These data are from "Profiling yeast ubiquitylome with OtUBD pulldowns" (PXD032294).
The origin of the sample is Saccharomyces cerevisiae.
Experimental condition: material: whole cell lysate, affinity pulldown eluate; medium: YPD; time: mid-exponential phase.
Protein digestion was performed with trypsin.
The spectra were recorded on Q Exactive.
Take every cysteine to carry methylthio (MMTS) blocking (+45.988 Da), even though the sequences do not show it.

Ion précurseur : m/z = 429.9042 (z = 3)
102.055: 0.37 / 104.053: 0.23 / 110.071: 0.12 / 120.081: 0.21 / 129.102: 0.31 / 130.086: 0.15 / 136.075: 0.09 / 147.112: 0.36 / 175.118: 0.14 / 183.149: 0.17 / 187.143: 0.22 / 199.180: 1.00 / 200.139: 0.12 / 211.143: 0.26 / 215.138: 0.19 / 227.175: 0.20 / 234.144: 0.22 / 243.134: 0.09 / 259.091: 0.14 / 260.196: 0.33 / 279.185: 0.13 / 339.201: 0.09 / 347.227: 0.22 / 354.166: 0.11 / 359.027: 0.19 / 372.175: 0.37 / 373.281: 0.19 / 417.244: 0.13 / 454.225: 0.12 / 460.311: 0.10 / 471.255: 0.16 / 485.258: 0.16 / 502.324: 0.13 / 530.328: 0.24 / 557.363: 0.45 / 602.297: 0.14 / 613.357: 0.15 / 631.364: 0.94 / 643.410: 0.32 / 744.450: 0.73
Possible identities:
1. DKLNMEPLLSK 99%
Modified residues: none
Formula: C56H98N14O18S
Theoretical neutral mass: 1286.6904 Da
Backbone bonds with an ion: 7 of 10
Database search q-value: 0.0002
From protein: Arrestin-related trafficking adapter 3 (ALY2, P47029)
Residues: 902-912
Protein's organism: Saccharomyces cerevisiae
Precursor neutral mass: 1286.691 Da
Marked peaks: y5+ at 557.363, imm E at 102.055, y1+ at 147.112, y1-H2O+ at 129.102, imm M at 104.053, y3+ at 347.227, y2+ at 234.144, b4+ at 471.255, y1-NH3+ at 130.086, b5+ at 602.297, y5++ at 279.185, b4-NH3+ at 454.225, y4+ at 460.311, b3-H2O+ at 339.201